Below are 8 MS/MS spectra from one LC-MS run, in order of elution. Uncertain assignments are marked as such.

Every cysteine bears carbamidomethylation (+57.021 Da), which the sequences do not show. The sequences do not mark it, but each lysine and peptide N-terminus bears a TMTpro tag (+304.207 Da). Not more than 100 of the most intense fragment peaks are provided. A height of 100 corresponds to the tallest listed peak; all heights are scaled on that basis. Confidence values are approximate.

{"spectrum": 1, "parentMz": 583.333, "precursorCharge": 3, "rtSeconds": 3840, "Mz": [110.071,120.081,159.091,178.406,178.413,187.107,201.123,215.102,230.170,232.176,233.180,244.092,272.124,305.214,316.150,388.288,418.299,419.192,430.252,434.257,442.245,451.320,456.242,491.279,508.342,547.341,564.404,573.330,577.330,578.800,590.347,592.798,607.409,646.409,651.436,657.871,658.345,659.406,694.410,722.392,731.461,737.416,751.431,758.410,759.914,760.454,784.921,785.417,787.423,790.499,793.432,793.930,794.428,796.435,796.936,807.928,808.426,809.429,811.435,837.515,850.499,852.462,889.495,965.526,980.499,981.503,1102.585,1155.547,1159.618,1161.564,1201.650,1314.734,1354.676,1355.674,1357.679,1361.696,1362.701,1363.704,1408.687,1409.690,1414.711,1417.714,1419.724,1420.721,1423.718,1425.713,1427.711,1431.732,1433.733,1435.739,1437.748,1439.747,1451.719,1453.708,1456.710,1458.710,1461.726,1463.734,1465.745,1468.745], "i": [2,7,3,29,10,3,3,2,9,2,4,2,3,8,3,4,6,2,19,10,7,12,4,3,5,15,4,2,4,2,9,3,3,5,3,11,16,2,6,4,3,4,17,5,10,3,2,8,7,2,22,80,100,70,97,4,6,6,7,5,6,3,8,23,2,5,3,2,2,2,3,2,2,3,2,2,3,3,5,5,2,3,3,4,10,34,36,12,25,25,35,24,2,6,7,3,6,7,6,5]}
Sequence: ELVNEWSLK, carrying a sodium ion in place of a proton (+21.982 Da) at an undetermined site
How sure: 0.40
Not ruled out: n/a
Assignments: b2 (547.341) | y1 (451.320) | y8^2+ (657.871) | b1 (434.257) | whole tag (305.214) | b3 (646.409) | y4 (837.515) | prec-H2O^3+ (577.330) | y2 (564.404) | y6 (1102.585) | imm(W) (159.091) | y3 (651.436) | b4 (760.454) | y7 (1201.650) | y8 (1314.734)

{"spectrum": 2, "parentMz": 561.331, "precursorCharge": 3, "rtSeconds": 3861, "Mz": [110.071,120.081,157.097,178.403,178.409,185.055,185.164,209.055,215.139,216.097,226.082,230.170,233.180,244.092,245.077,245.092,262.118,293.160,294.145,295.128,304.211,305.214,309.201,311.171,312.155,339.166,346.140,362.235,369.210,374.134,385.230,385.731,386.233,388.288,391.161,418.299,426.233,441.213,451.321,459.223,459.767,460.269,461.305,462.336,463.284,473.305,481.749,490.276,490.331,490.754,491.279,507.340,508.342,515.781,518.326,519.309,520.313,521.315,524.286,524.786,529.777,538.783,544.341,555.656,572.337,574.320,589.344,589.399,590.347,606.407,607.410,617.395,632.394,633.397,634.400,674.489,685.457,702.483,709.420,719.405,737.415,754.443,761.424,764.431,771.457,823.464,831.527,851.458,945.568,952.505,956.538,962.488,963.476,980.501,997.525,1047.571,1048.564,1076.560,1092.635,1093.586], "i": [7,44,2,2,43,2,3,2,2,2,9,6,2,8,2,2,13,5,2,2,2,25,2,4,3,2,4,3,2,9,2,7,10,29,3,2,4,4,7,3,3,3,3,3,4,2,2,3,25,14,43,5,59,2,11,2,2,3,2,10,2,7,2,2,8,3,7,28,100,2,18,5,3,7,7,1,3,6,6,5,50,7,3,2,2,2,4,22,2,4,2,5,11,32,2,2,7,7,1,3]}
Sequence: no confident match

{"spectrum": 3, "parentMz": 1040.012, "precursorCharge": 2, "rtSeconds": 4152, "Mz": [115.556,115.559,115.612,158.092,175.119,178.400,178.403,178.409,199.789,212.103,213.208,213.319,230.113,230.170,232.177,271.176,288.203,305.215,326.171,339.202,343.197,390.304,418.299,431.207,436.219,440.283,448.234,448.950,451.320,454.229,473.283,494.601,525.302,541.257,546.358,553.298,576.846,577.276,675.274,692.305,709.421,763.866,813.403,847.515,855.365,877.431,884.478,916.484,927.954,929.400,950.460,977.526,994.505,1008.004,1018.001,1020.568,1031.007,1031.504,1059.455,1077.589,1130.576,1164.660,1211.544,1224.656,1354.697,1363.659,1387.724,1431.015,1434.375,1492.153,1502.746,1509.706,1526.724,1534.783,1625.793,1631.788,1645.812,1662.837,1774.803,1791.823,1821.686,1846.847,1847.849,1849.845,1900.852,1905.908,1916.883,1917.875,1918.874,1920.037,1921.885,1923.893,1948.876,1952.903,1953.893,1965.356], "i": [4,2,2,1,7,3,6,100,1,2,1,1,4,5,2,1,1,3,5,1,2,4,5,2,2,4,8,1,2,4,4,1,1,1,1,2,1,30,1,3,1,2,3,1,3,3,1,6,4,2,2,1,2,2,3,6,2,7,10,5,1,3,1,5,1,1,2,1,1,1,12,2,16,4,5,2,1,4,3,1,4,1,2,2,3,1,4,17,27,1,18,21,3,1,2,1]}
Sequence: QITQ(-17.03)VYGFYDECLR
How sure: 0.65
Not ruled out: n/a
Assignments: y4 (577.276) | b10 (1502.746) | y8 (1059.455) | y3 (448.234) | y1 (175.119) | prec-NH3^2+ (1031.504) | b6 (1020.568) | int. ITQ(-17.03) (326.171) | b8 (1224.656) | b7 (1077.589) | whole tag (305.215) | y5 (692.305) | b12-NH3 (1774.803) | y6 (855.365) | prec-H2O^2+ (1031.007) | b9 (1387.724) | b11 (1631.788) | y3-NH3 (431.207) | b12 (1791.823) | y2 (288.203) | y1-NH3 (158.092) | b2 (546.358) | y5-NH3 (675.274) | y2-NH3 (271.176)

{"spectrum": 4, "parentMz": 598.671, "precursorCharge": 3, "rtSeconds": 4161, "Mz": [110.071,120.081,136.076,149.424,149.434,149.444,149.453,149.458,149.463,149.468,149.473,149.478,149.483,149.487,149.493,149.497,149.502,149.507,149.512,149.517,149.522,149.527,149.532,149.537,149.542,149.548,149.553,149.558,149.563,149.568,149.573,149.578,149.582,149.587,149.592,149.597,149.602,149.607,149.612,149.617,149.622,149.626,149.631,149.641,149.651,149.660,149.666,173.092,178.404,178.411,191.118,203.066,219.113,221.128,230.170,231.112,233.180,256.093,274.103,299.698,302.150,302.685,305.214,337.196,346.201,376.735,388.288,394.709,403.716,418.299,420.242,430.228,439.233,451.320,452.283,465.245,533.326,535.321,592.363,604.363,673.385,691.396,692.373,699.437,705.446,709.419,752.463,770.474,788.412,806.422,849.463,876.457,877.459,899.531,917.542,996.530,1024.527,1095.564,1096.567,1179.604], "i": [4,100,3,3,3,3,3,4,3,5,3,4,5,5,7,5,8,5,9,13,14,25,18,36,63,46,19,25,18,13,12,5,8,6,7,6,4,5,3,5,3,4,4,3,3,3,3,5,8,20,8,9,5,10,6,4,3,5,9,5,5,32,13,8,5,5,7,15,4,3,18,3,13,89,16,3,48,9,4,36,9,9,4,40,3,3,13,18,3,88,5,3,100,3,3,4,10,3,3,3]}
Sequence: DIASDAFATFK
How sure: 0.99
Not ruled out: n/a
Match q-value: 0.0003
Order taken from the database: none
Assignments: imm(F) (120.081) | b6 (877.459) | y1 (451.320) | b5 (806.422) | b2 (533.326) | y3 (699.437) | b3 (604.363) | b1 (420.242) | y4 (770.474) | y4-H2O (752.463) | whole tag (305.214) | b7 (1024.527) | b4 (691.396) | b4-H2O (673.385) | int. ASD (274.103) | int. SD (203.066) | int. AF-CO (191.118) | int. AF (219.113) | y4-H2O^2+ (376.735) | y2^2+ (299.698) | int. AT (173.092) | int. ASD-H2O (256.093) | a6 (849.463) | a7 (996.530) | y5-H2O (899.531) | b8 isotope (1096.567) | b5-H2O (788.412) | y5 (917.542) | b8 (1095.564)

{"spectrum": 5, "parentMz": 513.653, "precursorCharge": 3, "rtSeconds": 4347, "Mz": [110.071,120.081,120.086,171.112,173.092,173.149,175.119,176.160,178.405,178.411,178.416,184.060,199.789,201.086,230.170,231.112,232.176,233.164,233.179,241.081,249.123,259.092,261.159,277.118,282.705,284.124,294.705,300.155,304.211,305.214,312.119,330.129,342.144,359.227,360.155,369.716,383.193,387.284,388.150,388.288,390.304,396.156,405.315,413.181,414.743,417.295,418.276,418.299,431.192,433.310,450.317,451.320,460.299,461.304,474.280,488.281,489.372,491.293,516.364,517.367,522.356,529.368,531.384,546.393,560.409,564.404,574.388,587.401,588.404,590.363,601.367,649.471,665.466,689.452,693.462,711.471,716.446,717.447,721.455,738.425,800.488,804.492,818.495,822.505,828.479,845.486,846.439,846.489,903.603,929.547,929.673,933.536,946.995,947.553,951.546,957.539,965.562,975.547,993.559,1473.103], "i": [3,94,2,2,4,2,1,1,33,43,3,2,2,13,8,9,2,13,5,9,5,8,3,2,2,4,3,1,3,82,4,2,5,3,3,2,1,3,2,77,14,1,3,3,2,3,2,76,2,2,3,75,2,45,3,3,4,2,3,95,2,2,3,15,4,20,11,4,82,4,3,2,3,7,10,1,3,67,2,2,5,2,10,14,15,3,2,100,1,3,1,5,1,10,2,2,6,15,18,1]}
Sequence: IVAEE(-18.01)FLK
How sure: 0.90
Not ruled out: n/a
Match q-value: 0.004
Order taken from the database: none
Assignments: b2 (517.367) | imm(F) (120.081) | b3 (588.404) | whole tag (305.214) | b1 (418.299) | y1 (451.320) | b4 (717.447) | y2 (564.404) | b6 (975.547) | b5 (828.479) | y2-H2O (546.393) | y4 (822.505) | a1 (390.304) | int. FL-CO (233.164) | int. AE (201.086) | y3-H2O (693.462) | a6 (947.553) | int. EE(-18.01) (241.081) | a4 (689.452) | a5 (800.488) | y5-H2O (933.536) | a3 (560.409) | int. AE-CO (173.092) | a2 (489.372) | int. AEE(-18.01) (312.119) | int. FL (261.159) | y1-H2O (433.310) | y4-H2O (804.492) | y2^2+ (282.705) | int. VA (171.112) | int. EE(-18.01)F (388.150) | y5 (951.546) | b6-H2O (957.539) | y3 (711.471) | int. VAE (300.155)

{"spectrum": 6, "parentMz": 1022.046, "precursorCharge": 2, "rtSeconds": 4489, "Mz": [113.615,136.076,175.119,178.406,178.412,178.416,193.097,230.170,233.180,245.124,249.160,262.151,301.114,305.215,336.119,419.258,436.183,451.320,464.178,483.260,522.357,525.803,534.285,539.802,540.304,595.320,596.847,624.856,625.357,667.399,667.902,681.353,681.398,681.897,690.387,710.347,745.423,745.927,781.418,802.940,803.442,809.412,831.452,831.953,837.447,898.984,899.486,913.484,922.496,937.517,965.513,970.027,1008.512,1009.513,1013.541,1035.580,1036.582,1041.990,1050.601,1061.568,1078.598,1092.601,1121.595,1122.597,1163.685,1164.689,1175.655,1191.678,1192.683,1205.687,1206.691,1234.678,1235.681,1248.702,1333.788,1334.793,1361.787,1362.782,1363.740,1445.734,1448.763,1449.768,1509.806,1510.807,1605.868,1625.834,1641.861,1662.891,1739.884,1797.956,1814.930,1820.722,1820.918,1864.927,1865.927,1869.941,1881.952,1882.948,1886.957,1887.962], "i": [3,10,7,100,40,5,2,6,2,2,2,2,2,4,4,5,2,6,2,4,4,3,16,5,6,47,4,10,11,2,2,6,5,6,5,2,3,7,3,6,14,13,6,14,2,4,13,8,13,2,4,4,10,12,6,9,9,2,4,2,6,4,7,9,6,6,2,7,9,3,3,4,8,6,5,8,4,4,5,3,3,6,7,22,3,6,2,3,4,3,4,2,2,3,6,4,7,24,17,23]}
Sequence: RNDFQLIGIQDGYLS
How sure: 0.85
Not ruled out: n/a
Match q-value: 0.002
Order taken from the database: R1-D3, Y13-S15
Assignments: b8^2+ isotope (625.357) | imm(Y) (136.076) | b8^2+ (624.856) | b7 isotope (1192.683) | b7 (1191.678) | b11^2+ (802.940) | b8 (1248.702) | prec-NH3^2+ (1013.541) | a7 isotope (1164.689) | b6 (1078.598) | b9^2+ isotope (681.897) | a7 (1163.685) | b12^2+ (831.452) | b3 (690.387) | a9 (1333.788) | b9^2+ (681.398) | b5 (965.513) | b9 isotope (1362.782) | whole tag (305.215) | b9 (1361.787) | a6 (1050.601) | b10^2+ (745.423) | b4 (837.447) | a5 (937.517) | b6-NH3 (1061.568)

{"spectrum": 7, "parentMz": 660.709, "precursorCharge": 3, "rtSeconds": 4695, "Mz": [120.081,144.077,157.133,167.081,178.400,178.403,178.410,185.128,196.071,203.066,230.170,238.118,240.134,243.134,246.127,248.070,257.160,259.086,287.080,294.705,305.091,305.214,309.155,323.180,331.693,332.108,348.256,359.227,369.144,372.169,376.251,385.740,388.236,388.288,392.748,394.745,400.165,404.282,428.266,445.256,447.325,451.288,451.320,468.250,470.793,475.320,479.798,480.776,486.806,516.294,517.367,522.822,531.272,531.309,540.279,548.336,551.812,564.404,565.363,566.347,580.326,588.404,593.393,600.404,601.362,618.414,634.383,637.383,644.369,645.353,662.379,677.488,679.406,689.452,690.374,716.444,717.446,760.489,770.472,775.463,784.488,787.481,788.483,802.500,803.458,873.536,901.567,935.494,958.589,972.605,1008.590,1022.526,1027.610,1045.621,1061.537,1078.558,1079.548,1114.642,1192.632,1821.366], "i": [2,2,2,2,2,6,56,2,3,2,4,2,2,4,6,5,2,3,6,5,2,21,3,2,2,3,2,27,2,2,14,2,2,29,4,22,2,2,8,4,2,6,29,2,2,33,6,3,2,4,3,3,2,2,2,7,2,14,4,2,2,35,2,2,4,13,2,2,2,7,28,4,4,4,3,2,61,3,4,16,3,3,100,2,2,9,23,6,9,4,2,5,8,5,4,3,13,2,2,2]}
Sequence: unidentified

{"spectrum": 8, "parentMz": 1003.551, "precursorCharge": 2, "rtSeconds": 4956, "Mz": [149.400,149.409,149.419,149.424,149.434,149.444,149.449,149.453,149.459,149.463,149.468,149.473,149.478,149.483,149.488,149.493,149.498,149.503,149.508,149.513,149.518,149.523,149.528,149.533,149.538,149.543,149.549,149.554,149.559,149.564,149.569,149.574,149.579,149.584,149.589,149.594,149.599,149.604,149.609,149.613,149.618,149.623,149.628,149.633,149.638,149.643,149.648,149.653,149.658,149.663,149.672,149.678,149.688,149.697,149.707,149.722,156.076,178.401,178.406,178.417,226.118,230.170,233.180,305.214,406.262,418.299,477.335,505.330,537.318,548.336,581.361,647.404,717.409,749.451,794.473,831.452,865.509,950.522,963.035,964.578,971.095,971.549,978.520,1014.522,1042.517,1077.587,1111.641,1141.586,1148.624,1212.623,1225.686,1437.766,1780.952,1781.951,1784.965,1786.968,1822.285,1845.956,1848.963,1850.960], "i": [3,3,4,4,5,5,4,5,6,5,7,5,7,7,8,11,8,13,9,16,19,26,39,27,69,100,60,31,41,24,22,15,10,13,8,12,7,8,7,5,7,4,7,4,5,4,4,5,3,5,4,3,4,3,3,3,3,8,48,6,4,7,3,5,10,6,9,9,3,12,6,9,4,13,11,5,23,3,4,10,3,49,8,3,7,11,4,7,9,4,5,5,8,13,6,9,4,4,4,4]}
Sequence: TVM(+15.99)ENFVAFVD(-18.01)K
How sure: 0.40
Not ruled out: n/a
Assignments: prec-CH4SO^2+ (971.549) | y5 (865.509) | y2 (548.336) | b7-CH4SO (1077.587) | y4 (794.473) | b1 (406.262) | y6 (964.578) | y3 (647.404) | a2 (477.335) | b2 (505.330) | b8-CH4SO (1148.624) | b6-CH4SO (978.520) | b6 (1042.517) | b7 (1141.586) | b5-CH4SO (831.452) | y8 (1225.686) | y10-CH4SO (1437.766) | whole tag (305.214) | b8 (1212.623) | b4-CH4SO (717.409) | y7 (1111.641) | a6 (1014.522)

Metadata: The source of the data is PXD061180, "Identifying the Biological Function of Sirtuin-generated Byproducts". Derived from Homo sapiens. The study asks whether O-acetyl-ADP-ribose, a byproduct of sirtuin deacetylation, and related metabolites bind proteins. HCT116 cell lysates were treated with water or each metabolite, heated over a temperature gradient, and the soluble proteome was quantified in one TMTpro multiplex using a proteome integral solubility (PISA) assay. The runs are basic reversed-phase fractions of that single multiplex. Sample details: strain: HCT116; material: cell lysate; extract: soluble fraction after 48-58 °C heat gradient; multiplexed treatments: water control, O-acetyl-ADP-ribose, ADP-ribose, nicotinamide, NAD, AMP (1 mM each). Proteins were proteolysed with trypsin. Spectra were recorded on Orbitrap Fusion Lumos using HCD fragmentation.